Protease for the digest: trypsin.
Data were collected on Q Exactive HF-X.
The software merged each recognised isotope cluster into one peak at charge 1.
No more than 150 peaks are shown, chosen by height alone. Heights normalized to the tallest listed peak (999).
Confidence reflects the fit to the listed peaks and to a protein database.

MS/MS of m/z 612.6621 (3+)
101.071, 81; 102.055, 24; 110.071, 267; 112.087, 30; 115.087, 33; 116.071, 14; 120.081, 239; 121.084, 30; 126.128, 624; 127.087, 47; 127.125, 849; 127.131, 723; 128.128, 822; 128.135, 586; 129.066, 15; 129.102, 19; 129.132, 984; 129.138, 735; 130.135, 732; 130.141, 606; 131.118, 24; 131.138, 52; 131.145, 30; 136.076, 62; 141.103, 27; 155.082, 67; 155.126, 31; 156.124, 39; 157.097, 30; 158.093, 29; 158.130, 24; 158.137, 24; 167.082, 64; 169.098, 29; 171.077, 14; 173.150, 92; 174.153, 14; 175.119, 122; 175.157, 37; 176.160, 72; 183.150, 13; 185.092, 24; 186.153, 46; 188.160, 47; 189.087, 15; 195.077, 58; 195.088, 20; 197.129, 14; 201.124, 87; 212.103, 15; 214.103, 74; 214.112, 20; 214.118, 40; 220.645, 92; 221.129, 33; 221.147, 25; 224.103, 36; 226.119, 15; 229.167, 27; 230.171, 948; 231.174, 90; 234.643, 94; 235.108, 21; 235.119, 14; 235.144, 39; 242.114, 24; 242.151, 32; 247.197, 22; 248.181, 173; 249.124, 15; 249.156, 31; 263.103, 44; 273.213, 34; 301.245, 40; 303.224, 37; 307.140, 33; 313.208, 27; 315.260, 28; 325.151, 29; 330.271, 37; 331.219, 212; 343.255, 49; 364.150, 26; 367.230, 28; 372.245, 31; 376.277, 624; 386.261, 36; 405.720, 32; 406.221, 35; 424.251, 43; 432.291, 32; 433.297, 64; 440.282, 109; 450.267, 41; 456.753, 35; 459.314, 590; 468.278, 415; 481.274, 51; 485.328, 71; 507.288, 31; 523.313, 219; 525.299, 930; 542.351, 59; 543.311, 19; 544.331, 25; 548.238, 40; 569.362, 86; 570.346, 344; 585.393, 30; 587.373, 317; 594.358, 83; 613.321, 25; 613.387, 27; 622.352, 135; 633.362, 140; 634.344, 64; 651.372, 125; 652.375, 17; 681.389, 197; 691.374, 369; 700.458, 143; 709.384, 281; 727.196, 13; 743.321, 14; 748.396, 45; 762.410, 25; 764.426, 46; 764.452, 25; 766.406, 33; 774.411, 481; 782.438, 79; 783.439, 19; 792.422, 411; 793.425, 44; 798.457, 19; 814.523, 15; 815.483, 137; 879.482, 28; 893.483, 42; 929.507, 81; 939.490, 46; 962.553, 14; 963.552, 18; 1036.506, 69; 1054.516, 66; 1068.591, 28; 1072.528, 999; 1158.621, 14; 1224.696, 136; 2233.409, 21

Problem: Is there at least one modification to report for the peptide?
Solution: Yes - a TMT 6/10/11-plex tag on the N-terminus, oxidation on M11 and a TMT 6/10/11-plex tag on K12.

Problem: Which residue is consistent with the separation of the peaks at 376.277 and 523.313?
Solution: The interval measures 147.036 and matches methionine (M) with oxidation, residue mass 147.035.

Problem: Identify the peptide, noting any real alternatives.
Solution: (+229.16)-THGPSTFDLQM(+15.99)K(+229.16) (99%)

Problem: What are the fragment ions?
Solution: {"101.07": "immonium Q", "110.07": "immonium H", "120.08": "immonium F", "121.08": "immonium F+i", "126.13": "tag reporter", "127.09": "GP-CO internal", "127.13": "tag reporter", "127.13": "tag reporter", "128.13": "tag reporter", "128.14": "tag reporter", "129.13": "tag reporter", "129.14": "tag reporter", "130.14": "tag reporter", "130.14": "tag reporter", "131.14": "tag reporter", "131.15": "tag reporter", "155.08": "GP internal", "157.10": "PS-CO internal", "167.08": "PS-H2O internal", "171.08": "ST-H2O internal", "185.09": "PS internal", "189.09": "ST internal", "195.09": "HG internal", "221.13": "TF-CO internal", "224.10": "GPS-H2O internal", "230.17": "cleaved tag", "231.17": "cleaved tag+i", "234.64": "b(2)^2", "235.11": "FD-CO internal", "235.14": "b(2)^2+i", "242.11": "GPS internal", "242.15": "LQ internal", "249.12": "TF internal", "263.10": "FD internal", "303.22": "a(1)", "331.22": "b(1)", "364.15": "TFD internal", "376.28": "y(1)", "405.72": "b(6)^2", "440.28": "a(2)", "450.27": "b(2)-H2O", "459.31": "y(2)-CH4SO", "468.28": "b(2)", "507.29": "b(3)-H2O", "523.31": "y(2)", "525.30": "b(3)", "548.24": "PSTFD internal", "587.37": "y(3)-CH4SO", "594.36": "a(4)", "622.35": "b(4)", "633.36": "y(3)-H2O", "634.34": "y(3)-NH3", "651.37": "y(3)", "652.38": "y(3)+i", "681.39": "a(5)", "691.37": "b(5)-H2O", "700.46": "y(4)-CH4SO", "709.38": "b(5)", "764.45": "y(4)", "792.42": "b(6)-H2O", "793.43": "b(6)-H2O+i", "815.48": "y(5)-CH4SO", "879.48": "y(5)", "939.49": "b(7)-H2O", "962.55": "y(6)-CH4SO", "1054.52": "b(8)-H2O", "1072.53": "b(8)"}

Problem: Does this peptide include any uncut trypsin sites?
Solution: None were missed.

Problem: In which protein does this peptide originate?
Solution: Zinc finger CCCH domain-containing protein 7B (ZC3H7B, Q9UGR2), residues 683 to 694.

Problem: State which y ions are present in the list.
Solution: y1, y2, y3, y4 and y5.

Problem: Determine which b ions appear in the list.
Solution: b1, b2, b3, b4, b5, b6 and b8.